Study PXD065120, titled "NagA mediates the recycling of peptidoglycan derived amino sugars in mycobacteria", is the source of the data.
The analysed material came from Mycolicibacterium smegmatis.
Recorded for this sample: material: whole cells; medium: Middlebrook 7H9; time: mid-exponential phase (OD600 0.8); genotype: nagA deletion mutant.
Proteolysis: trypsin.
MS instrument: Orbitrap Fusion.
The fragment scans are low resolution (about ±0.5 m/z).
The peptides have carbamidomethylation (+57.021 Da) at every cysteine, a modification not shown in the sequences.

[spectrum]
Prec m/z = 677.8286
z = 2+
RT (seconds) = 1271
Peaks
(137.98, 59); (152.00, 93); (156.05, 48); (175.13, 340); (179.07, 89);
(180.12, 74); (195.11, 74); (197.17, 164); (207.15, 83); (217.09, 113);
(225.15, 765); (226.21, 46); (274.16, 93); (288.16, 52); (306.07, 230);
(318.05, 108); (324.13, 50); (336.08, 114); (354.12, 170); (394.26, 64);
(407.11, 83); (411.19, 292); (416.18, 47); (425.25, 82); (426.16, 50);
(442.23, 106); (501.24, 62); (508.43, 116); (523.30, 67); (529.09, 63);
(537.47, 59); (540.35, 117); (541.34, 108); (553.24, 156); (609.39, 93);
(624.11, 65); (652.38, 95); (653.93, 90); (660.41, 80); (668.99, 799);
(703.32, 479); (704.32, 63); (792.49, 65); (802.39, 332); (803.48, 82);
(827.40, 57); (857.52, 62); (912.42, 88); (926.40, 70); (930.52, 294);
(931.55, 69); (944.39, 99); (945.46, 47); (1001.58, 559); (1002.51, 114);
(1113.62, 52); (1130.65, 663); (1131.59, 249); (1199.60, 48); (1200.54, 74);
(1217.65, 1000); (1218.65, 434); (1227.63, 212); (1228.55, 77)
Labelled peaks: y1 (175.13), y2 (274.16), y3 (411.19), y4 (540.35), y5 (703.32), y6 (802.39), y7 (930.52), y8 (1001.58), y8++ (501.24), y9 (1130.65), y10 (1217.65), y10++ (609.39), b2 (225.15), b3 (354.12), b4 (425.25), b5 (553.24), b6 (652.38), b8 (944.39), y3-NH3 (394.26), y4-NH3 (523.30), y7-H2O (912.42), y9-NH3 (1113.62), y10-H2O (1199.60), y10-NH3 (1200.54), b2-H2O (207.15), b3-H2O (336.08), b4-H2O (407.11), b8-H2O (926.40), a2 (197.17), precursor-H2O++ (668.99), y5 13C (704.32), y6 13C (803.48), y7 13C (931.55), b8 13C (945.46), y8 13C (1002.51), y9 13C (1131.59), y10 13C (1218.65)
Proposed sequence: HSEAQVYEHVR
Estimated confidence: very strong, 99%
Modified residues: none
Formula: C58H87N19O19
Theoretical neutral mass: 1353.6426 Da
Precursor error: +0.1 ppm
Explained intensity: 79%
Backbone bonds with an ion: 10 of 10
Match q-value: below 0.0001
From protein: Transcriptional regulatory protein (Possibly TetR-family) (MSMEI_0116, I7FCH9)
Position in protein: 127-137
Organism: Mycolicibacterium smegmatis
Measured neutral mass: 1353.643 Da
Residues the ladder does not order: none